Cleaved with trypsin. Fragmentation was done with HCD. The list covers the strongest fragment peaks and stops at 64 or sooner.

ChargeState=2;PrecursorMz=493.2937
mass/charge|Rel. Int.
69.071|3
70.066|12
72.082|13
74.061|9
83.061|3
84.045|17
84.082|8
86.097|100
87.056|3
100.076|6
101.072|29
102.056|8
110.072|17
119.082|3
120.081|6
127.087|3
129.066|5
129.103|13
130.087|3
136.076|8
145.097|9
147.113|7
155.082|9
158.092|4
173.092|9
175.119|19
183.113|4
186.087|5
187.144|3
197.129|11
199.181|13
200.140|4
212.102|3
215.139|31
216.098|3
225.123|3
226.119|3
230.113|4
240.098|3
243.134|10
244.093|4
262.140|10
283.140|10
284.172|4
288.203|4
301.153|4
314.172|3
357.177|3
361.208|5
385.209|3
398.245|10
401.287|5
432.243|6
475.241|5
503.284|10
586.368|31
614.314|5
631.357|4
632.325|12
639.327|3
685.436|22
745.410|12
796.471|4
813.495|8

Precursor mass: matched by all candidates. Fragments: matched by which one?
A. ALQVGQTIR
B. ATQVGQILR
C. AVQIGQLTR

Final answer: B, ATQVGQILR. Series b and y, matched ions: 2 for A, 8 for B and 1 for C.

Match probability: 0.99
What each peak is:
imm(L/I) 86.097
y5 586.368
imm(Q) 101.072
y6 685.436
y1 175.119
imm(Q-NH3) 84.045
imm(V) 72.082
b3-H2O 283.140
imm(T) 74.061
b2-H2O 155.082
a2 145.097
b2 173.092
y7 813.495
y3 401.287
internal GQ 186.087
b3 301.153
y2 288.203
internal TQ 230.113
y7-NH3 796.471
y1-NH3 158.092
internal TQ-H2O 212.102
Probable second peptide in the scan: EIIEAAVDK [z=2] - y1 147.113, b2 243.134, y2 262.140, y3 361.208, y4 432.243, y5 503.284, y6 632.325, y7 745.410